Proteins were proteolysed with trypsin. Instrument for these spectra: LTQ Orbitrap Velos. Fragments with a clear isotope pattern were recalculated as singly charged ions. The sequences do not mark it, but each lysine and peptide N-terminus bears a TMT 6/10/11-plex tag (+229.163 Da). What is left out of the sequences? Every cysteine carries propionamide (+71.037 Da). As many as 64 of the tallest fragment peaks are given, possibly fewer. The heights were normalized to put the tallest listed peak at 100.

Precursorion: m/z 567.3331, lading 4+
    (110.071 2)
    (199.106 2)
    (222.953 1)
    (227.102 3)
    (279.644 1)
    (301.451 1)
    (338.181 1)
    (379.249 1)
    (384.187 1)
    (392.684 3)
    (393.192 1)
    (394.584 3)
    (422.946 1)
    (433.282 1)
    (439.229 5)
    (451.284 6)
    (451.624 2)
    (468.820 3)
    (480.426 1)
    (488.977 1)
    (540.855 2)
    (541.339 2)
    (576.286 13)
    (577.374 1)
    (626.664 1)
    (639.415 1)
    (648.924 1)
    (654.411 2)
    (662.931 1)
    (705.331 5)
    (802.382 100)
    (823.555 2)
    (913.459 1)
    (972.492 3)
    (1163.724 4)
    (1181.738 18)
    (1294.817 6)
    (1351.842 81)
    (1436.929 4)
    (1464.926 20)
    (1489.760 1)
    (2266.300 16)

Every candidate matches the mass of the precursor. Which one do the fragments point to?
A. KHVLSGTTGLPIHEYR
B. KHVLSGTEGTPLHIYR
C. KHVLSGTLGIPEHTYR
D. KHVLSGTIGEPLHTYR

Selected: C, KHVLSGTLGIPEHTYR. Number of matched b and y ions: 6 for A, 6 for B, 16 for C and 12 for D.

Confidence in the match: 0.99
Peak annotations: 110.071 is immonium H, 199.106 is int. PE-CO, 227.102 is int. PE, 279.644 is y4-H2O^2+, 338.181 is y2, 394.584 is b7^3+, 439.229 is y3, 451.284 is b9^3+, 468.820 is b4^2+, 488.977 is b10^3+, 540.855 is b6^2+, 576.286 is y4, 705.331 is y5, 802.382 is y6, 823.555 is b3, 972.492 is y8, 1163.724 is b7-H2O, 1181.738 is b7, 1294.817 is b8, 1351.842 is b9, 1436.929 is a10, 1464.926 is b10, 2266.300 is precursor